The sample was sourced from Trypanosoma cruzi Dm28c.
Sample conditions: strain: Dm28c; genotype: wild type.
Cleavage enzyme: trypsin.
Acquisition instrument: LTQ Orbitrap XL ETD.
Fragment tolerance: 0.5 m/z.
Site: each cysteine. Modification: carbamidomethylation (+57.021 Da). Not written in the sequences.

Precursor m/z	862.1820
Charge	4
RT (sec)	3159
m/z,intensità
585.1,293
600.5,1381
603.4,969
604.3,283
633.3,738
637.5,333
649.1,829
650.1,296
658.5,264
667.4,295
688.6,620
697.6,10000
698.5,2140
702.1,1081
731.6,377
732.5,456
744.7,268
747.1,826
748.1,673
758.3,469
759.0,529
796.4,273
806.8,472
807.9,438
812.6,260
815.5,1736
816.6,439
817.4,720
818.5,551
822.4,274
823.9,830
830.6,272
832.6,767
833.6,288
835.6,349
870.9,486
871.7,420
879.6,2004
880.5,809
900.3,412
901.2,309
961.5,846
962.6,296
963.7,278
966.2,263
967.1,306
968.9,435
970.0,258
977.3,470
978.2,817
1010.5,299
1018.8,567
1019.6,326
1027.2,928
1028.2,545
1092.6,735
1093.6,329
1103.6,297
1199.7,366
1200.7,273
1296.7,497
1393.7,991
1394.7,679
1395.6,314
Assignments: 1199.7 y10; 1296.7 y11 +P; 649.1 y11++; 697.6 y12++ +P; 747.1 y13++ +V; 966.2 y17++; 961.5 y25+++; 817.4 b7; 815.5 b14++; 879.6 b15++ +Q; 1027.2 b18++ +PVV; 600.5 y10++ or y16-H2O+++; 702.1 b12++ or b6; 1393.7 y12 or b25++; 1200.7 y10 isotope
Candidate: SINIHHDPEDDELNQPVVPPPPMTLDELRK (prob. 0.90)
Mods: none; Calculated monoisotopic mass: 3444.6984 Da; Precursor mass error: +0.2 ppm; Matched intensity: 49%; Bonds covered: 9 of 29; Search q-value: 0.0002; Species: Trypanosoma cruzi; Observed mass: 3444.699 Da